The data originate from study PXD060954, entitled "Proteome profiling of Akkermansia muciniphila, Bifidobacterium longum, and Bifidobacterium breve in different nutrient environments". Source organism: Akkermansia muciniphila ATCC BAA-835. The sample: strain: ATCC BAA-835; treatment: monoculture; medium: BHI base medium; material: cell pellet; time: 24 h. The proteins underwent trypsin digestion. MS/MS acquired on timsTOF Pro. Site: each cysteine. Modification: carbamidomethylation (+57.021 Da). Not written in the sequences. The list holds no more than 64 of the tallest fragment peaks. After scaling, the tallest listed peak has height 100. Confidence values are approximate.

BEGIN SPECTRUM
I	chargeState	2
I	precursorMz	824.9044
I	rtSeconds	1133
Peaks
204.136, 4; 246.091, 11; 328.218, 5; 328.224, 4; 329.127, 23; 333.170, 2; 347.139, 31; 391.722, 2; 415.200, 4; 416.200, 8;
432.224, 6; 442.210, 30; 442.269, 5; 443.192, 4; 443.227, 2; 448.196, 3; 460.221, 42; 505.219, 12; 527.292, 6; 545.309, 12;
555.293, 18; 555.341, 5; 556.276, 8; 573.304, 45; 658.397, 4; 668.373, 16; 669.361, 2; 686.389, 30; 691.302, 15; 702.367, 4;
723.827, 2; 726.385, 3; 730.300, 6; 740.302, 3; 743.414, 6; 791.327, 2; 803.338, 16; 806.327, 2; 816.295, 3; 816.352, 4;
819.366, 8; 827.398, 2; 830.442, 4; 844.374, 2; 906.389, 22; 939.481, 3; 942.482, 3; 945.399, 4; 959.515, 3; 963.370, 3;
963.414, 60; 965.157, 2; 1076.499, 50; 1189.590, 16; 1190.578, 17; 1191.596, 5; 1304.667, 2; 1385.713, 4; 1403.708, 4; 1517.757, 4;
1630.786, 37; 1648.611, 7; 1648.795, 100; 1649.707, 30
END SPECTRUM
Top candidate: MNTIIIGSQWGDEGK
How sure: 99%
Chemical formula: C71H113N19O24S
Precursor error: +1.0 ppm
Matched intensity: 76%
Bonds covered: 12 of 14
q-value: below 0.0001
Protein match: Adenylosuccinate synthetase (purA, B2UPQ6)
Order not shown by the fragments: D12-E13, G14-K15
Annotation:
| m/z | ion |
|---|---|
| 204.136 | y2 |
| 448.196 | y4 |
| 505.219 | y5 |
| 691.302 | y6 |
| 819.366 | y7 |
| 906.389 | y8 |
| 963.414 | y9 |
| 1076.499 | y10 |
| 1189.590 | y11 |
| 1403.708 | y13 |
| 702.367 | y13++ |
| 1517.757 | y14 |
| 246.091 | b2 |
| 347.139 | b3 |
| 460.221 | b4 |
| 573.304 | b5 |
| 686.389 | b6 |
| 743.414 | b7 |
| 830.442 | b8 |
| 945.399 | y9-H2O |
| 1385.713 | y13-H2O |
| 329.127 | b3-H2O |
| 442.210 | b4-H2O |
| 443.192 | b4-NH3 |
| 555.293 | b5-H2O |
| 556.276 | b5-NH3 |
| 668.373 | b6-H2O |
| 669.361 | b6-NH3 |
| 726.385 | b7-NH3 |
| 432.224 | a4 |
| 545.309 | a5 |
| 658.397 | a6 |
| 1648.795 | p |
| 328.224 | internal TII |
| 442.269 | internal NTII |